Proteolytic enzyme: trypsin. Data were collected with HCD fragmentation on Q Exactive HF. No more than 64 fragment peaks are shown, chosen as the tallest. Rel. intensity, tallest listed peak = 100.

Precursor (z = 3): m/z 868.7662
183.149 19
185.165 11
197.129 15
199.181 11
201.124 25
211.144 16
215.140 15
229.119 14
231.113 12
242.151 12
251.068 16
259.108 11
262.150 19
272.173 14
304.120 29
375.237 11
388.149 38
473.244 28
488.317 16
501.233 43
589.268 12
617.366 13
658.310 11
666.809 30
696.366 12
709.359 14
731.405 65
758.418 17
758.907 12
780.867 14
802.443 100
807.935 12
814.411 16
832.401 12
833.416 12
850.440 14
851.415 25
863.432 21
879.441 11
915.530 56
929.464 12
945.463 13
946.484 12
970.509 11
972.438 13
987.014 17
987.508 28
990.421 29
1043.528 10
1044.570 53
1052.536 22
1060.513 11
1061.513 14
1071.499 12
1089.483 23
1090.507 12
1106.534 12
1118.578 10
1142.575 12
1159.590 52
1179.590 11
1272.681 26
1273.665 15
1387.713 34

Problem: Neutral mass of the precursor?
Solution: 2603.277 Da. Working: subtract the proton mass 1.00728 from the m/z, then multiply by 3.

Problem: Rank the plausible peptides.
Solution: [Gln->pyro-Glu]-QFEIMKDDVKDLDELANELISR (99%)

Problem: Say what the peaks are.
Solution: 262.150 y2 | 375.237 y3 | 488.317 y4 | 617.366 y5 | 731.405 y6 | 802.443 y7 | 915.530 y8 | 1044.570 y9 | 1159.590 y10 | 1272.681 y11 | 1387.713 y12 | 758.418 y13^2 | 807.935 y14^2 | 987.014 y17^2 | 1052.536 y18^2 | 259.108 b2 | 388.149 b3 | 501.233 b4 | 990.421 b8 | 1089.483 b9 | 666.809 b11^2 | 780.867 b13^2 | 1142.575 y10-NH3 | 1043.528 y18-H2O^2 | 1071.499 b9-H2O | 658.310 b11-NH3^2 | 1106.534 b19-H2O^2 | 231.113 a2 | 201.124 IS internal | 229.119 DL internal | 987.508 y17^2+i

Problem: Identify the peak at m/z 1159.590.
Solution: m/z 1159.590 represents y10, namely the last 10 residues (DELANELISR), charge 1+.